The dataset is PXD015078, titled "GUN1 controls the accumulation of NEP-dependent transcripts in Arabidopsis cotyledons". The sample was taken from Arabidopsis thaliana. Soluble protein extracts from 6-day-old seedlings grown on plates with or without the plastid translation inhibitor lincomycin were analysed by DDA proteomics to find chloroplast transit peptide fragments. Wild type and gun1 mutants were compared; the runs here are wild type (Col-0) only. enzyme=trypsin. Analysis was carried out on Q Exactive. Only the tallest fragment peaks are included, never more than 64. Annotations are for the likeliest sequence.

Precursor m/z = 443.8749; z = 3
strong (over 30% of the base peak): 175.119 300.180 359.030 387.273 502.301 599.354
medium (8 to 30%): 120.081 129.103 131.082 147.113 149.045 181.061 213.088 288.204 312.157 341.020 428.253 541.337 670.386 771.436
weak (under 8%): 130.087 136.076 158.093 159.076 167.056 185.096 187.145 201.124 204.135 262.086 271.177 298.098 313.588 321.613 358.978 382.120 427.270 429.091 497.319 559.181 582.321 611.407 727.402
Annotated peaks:
175.12,y1
288.20,y2
387.27,y3
502.30,y4
599.35,y5
300.18,y5(2+)
670.39,y6
771.44,y7
262.09,b2
559.18,b4
158.09,y1-17
271.18,y2-17
582.32,y5-17
321.61,b5-18(2+)
213.09,int(PD)
298.10,int(C[Carbamidomethyl]H)
312.16,int(PDV)
Interpretation: NM[Oxidation]C[Carbamidomethyl]HTAPDVLR
ID confidence: near certain
Monoisotopic mass: 1328.5965 Da; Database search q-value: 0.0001; Observed mass: 1328.603 Da